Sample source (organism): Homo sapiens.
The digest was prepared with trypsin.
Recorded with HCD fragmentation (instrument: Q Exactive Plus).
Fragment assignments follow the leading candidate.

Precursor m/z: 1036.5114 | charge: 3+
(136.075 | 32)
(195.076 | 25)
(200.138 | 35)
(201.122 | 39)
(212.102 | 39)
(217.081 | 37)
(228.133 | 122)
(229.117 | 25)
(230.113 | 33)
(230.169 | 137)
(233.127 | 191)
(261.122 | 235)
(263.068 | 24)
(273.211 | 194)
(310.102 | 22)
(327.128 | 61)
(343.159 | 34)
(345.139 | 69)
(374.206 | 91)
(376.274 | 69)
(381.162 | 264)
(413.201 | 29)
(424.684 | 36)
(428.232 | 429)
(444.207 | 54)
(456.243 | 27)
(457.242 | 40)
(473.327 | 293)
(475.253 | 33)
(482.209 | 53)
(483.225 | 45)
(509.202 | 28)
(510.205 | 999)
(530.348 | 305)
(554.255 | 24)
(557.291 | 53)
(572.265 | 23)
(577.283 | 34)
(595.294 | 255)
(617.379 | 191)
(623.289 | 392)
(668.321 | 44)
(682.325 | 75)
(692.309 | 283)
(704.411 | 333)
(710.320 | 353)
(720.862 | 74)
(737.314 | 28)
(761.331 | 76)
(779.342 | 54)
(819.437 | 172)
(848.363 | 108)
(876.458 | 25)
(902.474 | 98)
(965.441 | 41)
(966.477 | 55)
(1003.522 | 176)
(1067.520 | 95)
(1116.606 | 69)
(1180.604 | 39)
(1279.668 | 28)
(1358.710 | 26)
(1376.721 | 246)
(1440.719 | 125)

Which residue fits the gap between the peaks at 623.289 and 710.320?
The two peaks differ by 87.031; this matches serine (S), residue mass 87.032.

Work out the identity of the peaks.
ion	m/z
y1	376.274
y2	473.327
y3	530.348
y4	617.379
y5	704.411
y6	819.437
y7	966.477
y8	1067.520
y9	1180.604
y11	1440.719
y11^2+	720.862
b1	381.162
b2	510.205
b3	623.289
b4	710.320
y7-CH4SO	902.474
y8-CH4SO	1003.522
y9-CH4SO	1116.606
y10-CH4SO	1279.668
y11-CH4SO	1376.721
b4-H2O	692.309
b5-H2O	779.342
b7-H2O	965.441
a2	482.209
a3	595.294
a4	682.325
int. VQ-CO	200.138
int. LS	201.122
int. QT-H2O	212.102
int. TD	217.081
int. VQ	228.133
int. DI	229.117
int. QT	230.113
int. PY-CO	233.127
int. PY	261.122
int. M[+15.9949]D	263.068
int. QTD-H2O	327.128
int. DIN	343.159
int. QTD	345.139
int. LPY	374.206
int. VQTD	444.207
int. DINL	456.243
int. PYLT	475.253
int. PYLTM[+15.9949]D	737.314
immonium Y	136.075
tag ion	230.169

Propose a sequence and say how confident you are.
[+229.1629]-C[+47.9847]ELSSSVQTDINLPYLTM[+15.9949]DSSGPK[+229.1629] 90%

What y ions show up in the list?
y1, y2, y3, y4, y5, y6, y7, y8, y9 and y11.

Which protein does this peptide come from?
Stress-70 protein, mitochondrial (HSPA9, P38646), residues 317 to 340.